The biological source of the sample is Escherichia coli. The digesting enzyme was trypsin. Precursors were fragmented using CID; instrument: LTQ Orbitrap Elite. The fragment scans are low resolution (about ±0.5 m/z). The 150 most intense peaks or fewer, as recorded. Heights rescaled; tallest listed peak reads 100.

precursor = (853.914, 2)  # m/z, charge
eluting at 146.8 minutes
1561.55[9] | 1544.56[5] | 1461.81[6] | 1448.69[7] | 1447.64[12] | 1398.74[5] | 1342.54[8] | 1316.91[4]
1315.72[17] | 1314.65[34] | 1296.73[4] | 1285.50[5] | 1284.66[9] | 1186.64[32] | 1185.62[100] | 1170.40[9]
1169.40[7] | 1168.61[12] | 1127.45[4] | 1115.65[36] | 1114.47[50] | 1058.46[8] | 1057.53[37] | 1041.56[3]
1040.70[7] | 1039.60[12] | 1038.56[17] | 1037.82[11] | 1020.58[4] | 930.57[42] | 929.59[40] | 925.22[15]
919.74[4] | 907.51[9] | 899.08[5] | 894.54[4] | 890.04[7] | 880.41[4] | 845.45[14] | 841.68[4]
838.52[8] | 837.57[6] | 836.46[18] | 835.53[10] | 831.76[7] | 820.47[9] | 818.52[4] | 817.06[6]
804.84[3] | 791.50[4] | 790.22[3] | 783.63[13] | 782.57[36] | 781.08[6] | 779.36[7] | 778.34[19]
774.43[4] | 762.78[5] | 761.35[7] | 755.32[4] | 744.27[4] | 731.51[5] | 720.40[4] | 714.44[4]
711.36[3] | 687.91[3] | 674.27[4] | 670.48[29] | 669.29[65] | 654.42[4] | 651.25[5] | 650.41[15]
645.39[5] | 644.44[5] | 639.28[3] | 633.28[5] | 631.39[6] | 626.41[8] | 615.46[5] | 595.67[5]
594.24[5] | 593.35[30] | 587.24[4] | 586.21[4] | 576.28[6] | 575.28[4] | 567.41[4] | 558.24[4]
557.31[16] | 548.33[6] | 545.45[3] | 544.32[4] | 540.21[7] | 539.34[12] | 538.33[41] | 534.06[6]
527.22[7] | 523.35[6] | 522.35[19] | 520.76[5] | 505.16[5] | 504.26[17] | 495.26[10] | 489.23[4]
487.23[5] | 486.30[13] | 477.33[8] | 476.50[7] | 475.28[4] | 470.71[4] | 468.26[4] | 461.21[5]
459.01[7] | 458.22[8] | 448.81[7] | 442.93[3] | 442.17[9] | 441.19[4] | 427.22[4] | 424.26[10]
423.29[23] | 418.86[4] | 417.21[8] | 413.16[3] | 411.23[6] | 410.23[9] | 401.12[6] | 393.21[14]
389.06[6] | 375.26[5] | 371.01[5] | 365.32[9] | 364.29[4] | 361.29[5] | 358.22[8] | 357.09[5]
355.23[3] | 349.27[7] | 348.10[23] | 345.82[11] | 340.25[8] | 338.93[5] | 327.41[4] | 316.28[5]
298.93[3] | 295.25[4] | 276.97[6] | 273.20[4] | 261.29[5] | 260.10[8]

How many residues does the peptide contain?
Residues: 15.

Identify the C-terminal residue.
Lysine (K)

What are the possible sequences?
SSAFEAGQFIMDYLK
Conf.: 99%

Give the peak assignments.
260.10 y2
365.32 a4
375.26 b4-H2O
393.21 b4
423.29 y3
504.26 b5-H2O
505.16 b5-H2O iso1
522.35 b5
523.35 b5 iso1
538.33 y4
539.34 y4 iso1
575.28 b6-H2O
593.35 b6
594.24 b6 iso1
650.41 b7
669.29 y5
670.48 y5 iso1
761.35 b8-NH3
778.34 b8
779.36 b8 iso1
782.57 y6
783.63 y6 iso1
907.51 b9-H2O
925.22 b9
929.59 y7
1020.58 b10-H2O
1038.56 b10
1039.60 b10 iso1
1057.53 y8
1058.46 y8 iso1
1114.47 y9
1115.65 y9 iso1
1168.61 y10-NH3
1185.62 y10
1186.64 y10 iso1
1284.66 b12
1285.50 b12 iso1
1296.73 y11-H2O
1314.65 y11
1315.72 y11 iso1
1447.64 b13
1448.69 b13 iso1
1461.81 y12

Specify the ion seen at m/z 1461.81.
That peak, m/z 1461.81, is y12: the last 12 residues (FEAGQFIMDYLK), charge 1+.

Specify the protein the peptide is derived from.
Molybdopterin synthase catalytic subunit (moaE, P30749), residues 105 to 119.

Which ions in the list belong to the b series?
b4, b5, b6, b7, b8, b9, b10, b12 and b13.

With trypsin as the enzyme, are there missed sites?
It has none.